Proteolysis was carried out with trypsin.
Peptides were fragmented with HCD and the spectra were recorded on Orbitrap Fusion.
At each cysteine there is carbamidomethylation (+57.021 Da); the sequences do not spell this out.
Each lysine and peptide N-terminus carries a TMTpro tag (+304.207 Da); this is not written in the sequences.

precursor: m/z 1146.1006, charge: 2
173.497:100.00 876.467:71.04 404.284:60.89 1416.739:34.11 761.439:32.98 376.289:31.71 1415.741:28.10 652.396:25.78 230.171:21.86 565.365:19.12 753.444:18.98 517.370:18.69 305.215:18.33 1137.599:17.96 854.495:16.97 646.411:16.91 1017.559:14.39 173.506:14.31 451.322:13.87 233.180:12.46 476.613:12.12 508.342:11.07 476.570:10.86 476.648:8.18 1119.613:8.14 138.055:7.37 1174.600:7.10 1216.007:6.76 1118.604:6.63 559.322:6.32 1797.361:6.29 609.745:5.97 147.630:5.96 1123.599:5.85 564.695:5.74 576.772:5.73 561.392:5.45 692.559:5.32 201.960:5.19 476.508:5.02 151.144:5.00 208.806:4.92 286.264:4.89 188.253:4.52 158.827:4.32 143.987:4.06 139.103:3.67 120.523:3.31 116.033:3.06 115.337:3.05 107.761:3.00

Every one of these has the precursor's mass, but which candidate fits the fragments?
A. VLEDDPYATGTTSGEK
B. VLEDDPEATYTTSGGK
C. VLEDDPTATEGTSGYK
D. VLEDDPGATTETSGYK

The answer is B.

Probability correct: 0.99
Peak identities:
b5	876.467
b1	404.284
y11 isotope	1416.739
b4	761.439
a1	376.289
y11	1415.741
y4	652.396
y3	565.365
y5	753.444
b2	517.370
cleaved tag	305.215
parent-NH3²⁺	1137.599
y6	854.495
b3	646.411
y7	1017.559
y1	451.322
y2	508.342
y8 isotope	1119.613
y8	1118.604